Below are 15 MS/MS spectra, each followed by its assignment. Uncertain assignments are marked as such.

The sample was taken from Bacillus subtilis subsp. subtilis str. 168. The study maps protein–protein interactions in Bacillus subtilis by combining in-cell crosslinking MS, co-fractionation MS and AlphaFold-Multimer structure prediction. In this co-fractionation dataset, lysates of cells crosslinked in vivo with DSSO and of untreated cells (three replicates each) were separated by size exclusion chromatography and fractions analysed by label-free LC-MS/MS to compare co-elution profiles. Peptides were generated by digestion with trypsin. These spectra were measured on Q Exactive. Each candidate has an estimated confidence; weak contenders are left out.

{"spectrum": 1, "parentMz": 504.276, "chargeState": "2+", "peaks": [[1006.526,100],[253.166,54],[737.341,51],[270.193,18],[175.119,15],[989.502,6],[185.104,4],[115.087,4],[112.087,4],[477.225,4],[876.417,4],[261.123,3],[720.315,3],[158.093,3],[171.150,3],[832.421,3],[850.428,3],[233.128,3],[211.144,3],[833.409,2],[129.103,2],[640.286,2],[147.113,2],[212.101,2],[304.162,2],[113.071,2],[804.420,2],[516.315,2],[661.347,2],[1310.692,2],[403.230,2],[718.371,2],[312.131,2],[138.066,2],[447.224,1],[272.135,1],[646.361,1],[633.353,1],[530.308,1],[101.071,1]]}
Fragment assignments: none
Ranking: not identified

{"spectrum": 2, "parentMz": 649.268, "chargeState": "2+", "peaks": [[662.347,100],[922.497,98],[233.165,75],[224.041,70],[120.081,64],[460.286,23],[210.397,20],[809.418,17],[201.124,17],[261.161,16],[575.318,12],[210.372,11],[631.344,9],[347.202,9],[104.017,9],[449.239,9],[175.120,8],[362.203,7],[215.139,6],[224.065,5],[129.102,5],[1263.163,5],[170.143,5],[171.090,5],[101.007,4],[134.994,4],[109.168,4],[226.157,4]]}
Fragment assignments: none
Ranking: no confident match

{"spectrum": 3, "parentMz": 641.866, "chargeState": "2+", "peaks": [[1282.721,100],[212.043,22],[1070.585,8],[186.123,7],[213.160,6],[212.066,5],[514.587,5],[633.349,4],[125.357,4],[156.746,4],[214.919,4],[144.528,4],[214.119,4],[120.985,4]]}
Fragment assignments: none
Ranking: no confident match

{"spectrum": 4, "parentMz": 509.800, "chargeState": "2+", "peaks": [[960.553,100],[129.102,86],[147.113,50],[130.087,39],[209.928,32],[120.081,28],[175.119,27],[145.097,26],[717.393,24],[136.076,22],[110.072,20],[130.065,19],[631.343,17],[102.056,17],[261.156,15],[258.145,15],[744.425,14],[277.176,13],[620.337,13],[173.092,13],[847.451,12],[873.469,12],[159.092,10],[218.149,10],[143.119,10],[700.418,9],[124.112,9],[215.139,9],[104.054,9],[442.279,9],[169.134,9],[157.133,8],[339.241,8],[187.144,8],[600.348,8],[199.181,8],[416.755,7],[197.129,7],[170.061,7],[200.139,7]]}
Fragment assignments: none
Ranking: no confident match

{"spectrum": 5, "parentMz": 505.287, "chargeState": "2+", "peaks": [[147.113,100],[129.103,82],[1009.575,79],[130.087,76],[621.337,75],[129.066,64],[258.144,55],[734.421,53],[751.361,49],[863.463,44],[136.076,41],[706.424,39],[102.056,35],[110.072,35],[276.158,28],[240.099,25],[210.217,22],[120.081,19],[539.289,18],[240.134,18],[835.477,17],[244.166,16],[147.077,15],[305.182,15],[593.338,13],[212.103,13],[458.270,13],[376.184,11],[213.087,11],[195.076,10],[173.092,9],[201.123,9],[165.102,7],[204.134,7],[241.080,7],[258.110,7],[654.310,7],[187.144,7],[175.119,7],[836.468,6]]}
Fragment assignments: 147.113 [y1], 276.158 [y2], 458.270 [b4], 621.337 [b5], 734.421 [b6], 863.463 [b7], 129.103 [y1-18], 130.087 [y1-17], 258.144 [y2-18], 593.338 [a5], 706.424 [a6], 1009.575 [precursor], 201.123 [LS internal], 102.056 [Imm-E], 136.076 [Imm-Y]
Ranking:
1) RTLSYIEK 75%

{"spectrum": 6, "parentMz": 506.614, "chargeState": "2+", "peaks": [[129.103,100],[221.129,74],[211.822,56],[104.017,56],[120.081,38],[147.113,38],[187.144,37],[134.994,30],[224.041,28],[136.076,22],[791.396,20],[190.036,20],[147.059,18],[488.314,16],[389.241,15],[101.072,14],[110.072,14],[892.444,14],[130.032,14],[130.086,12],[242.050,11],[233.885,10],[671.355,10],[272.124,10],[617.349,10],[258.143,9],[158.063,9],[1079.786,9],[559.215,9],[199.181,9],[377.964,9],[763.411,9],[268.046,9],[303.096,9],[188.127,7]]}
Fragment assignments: none
Ranking: unassigned

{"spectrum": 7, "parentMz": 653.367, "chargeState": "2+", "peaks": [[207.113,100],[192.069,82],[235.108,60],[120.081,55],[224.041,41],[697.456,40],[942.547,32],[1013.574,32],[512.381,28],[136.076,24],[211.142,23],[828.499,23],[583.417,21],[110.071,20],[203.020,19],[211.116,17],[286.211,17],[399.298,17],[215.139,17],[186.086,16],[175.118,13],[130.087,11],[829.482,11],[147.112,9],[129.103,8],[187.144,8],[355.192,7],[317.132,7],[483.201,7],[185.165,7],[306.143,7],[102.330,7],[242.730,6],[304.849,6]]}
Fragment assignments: none
Ranking: no reliable match

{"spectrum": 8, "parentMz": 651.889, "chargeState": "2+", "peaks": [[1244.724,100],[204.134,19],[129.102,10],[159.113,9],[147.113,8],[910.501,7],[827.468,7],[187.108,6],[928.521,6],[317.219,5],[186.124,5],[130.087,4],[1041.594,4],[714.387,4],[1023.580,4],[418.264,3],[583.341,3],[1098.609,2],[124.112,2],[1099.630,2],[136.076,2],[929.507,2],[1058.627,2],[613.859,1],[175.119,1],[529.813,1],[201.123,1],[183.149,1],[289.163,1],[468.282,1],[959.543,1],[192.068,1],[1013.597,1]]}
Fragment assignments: 147.113 [y1], 204.134 [y2], 317.219 [y3], 1099.630 [b12], 129.102 [y1-18], 130.087 [y1-17], 186.124 [y2-18], 187.108 [y2-17]
Ranking:
1) GAGSAVKVTSKLGK 60%

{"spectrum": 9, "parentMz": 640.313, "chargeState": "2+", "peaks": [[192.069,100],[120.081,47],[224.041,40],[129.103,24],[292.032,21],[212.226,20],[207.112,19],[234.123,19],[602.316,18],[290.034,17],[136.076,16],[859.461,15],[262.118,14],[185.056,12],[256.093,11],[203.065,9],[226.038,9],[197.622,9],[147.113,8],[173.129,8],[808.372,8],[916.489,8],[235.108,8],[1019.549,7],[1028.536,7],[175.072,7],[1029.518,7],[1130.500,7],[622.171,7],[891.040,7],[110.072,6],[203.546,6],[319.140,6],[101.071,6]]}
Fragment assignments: 147.113 [y1], 859.461 [y7], 916.489 [y8], 235.108 [b2], 129.103 [y1-18], 207.112 [a2], 120.081 [Imm-F], 136.076 [Imm-Y]
Ranking:
1) YAEGPPEEIFK 80%

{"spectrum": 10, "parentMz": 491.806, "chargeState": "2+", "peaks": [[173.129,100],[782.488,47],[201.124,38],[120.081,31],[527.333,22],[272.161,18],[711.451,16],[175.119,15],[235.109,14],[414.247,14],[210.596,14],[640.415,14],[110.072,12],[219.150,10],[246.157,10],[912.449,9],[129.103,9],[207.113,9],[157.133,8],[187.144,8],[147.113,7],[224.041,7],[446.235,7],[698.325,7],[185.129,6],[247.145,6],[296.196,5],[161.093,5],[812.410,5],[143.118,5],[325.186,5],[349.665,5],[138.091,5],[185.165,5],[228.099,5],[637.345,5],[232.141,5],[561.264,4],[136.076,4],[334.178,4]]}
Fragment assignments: none
Ranking: none found

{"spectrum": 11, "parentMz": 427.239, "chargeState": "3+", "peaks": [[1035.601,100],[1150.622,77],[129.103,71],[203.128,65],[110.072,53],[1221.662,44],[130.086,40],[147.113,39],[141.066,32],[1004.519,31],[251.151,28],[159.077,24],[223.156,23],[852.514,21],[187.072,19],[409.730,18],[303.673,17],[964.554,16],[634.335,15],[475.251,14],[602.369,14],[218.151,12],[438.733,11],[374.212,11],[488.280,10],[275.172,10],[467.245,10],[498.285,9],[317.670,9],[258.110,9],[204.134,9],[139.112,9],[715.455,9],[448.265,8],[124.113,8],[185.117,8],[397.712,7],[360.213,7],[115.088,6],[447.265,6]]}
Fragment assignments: none
Ranking: no confident match

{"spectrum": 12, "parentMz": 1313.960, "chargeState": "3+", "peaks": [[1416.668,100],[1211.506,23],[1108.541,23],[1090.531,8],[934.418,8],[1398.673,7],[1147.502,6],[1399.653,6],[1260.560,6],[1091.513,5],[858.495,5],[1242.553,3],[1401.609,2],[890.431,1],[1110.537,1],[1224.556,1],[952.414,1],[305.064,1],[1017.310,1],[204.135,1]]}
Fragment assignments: none
Ranking: unidentified

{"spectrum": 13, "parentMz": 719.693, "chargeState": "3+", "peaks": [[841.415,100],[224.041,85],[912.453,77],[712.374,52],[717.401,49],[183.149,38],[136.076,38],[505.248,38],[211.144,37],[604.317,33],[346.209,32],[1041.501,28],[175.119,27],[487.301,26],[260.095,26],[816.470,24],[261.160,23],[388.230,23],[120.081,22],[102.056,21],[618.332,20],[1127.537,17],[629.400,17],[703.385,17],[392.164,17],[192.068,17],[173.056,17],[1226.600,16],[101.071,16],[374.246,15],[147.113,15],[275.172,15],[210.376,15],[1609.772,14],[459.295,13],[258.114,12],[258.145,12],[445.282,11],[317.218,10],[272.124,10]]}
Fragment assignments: none
Ranking: no reliable match

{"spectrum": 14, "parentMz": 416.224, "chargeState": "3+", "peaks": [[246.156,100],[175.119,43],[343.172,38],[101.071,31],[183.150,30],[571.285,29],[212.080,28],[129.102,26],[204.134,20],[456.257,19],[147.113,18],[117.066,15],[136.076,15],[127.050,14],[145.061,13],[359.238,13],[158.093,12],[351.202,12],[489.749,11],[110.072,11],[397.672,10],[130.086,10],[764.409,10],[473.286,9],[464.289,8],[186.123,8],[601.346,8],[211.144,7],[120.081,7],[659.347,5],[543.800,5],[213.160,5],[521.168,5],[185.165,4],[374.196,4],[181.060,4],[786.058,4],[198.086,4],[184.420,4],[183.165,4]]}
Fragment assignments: 147.113 [y1], 204.134 [y2], 351.202 [y3], 464.289 [y4], 601.346 [y5], 764.409 [y6], 145.061 [b2], 129.102 [y1-18], 130.086 [y1-17], 186.123 [y2-18], 374.196 [y6-17^2], 127.050 [b2-18], 117.066 [a2], 101.071 [Imm-Q], 110.072 [Imm-H], 120.081 [Imm-F], 136.076 [Imm-Y]
Ranking:
1) GSQPLYHLFGK 99%

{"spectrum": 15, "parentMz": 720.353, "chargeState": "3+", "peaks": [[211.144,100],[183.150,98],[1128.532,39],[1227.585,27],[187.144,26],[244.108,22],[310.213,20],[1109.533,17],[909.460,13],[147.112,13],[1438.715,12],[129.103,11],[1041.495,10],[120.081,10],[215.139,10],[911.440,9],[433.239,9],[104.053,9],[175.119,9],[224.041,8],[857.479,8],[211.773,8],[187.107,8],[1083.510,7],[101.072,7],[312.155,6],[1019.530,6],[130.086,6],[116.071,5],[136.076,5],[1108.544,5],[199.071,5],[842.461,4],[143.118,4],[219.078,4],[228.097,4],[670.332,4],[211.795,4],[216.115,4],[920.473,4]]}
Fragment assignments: none
Ranking: unassigned